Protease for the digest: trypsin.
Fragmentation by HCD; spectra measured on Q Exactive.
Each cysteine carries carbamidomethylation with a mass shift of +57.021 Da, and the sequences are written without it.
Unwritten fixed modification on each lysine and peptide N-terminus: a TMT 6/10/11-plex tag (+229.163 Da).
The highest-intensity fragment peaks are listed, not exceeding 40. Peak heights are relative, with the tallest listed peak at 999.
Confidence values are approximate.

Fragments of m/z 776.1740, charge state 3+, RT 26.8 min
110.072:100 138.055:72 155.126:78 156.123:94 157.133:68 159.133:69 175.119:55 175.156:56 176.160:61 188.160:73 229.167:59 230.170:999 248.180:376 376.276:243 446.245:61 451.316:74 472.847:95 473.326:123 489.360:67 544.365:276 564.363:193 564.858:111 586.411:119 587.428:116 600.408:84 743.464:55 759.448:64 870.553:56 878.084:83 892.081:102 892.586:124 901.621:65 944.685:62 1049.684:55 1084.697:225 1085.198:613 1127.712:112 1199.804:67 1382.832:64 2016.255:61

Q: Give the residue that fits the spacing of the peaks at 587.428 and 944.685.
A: The observed gap, 357.257, agrees with the residue mass of lysine (K) with a TMT 6/10/11-plex tag, 357.258.

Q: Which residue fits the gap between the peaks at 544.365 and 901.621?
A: Gap 357.256: lysine (K) with a TMT 6/10/11-plex tag, residue mass 357.258.

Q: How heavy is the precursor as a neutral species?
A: 2325.500 Da, from (m/z − 1.00728) × 3.

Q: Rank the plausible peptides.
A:
  KKPSAPEKPAK (very strong, 99%)

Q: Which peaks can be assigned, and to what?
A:
m/z 230.170: tag ion
m/z 376.276: y1
m/z 451.316: y4^2
m/z 472.847: b2^2
m/z 544.365: y3
m/z 564.363: y6^2
m/z 587.428: b1
m/z 600.408: b5^2
m/z 870.553: y10^2
m/z 892.081: b8^2
m/z 892.586: b8^2 13C
m/z 901.621: y4
m/z 944.685: b2
m/z 1127.712: y6
m/z 1199.804: b5
m/z 1382.832: y9

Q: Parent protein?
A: Activated RNA polymerase II transcriptional coactivator p15 (sub1b, I3K8U8), residues 27 to 37.

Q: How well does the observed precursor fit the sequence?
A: That is an error of -5.2 ppm, since the calculated m/z is 776.1780.

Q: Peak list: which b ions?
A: b1, b2, b5 and b8.